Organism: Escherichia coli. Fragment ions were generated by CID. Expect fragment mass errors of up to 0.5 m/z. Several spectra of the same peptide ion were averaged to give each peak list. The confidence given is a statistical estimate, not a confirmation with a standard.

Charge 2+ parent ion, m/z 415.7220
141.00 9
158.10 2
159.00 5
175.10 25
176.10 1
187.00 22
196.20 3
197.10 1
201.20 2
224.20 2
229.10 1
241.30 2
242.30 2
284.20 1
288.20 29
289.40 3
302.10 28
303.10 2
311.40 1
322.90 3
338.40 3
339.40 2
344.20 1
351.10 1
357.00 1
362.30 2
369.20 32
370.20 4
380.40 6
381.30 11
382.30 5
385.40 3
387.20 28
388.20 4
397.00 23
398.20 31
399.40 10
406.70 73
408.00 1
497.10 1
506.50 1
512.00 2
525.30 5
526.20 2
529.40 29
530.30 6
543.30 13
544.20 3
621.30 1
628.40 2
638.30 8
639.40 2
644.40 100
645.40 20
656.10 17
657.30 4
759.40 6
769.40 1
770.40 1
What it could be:
- ADDIQIR - high, 95%
Modifications: none | Formula: C34H59N11O13 | Theoretical neutral mass: 829.4294 Da | Bonds covered: 5 of 6 | Protein match: Pantothenate synthetase (panC, P31663) | Residues: 240-246 | Taxon: Escherichia coli | Order taken from the database: I4-Q5
Peak annotations: 644.40 -> y5; 406.70 -> precursor-H2O++; 398.20 -> y3-H2O; 529.40 -> y4; 288.20 -> y2; 302.10 -> b3; 387.20 -> a4; 175.10 -> y1; 187.00 -> b2; 645.40 -> y5 isotope; 543.30 -> b5; 399.40 -> y3-H2O isotope; 638.30 -> b6-H2O; 530.30 -> y4 isotope; 759.40 -> y6; 380.40 -> y6++; 159.00 -> a2; 525.30 -> b5-H2O; 544.20 -> b5 isotope; 628.40 -> a6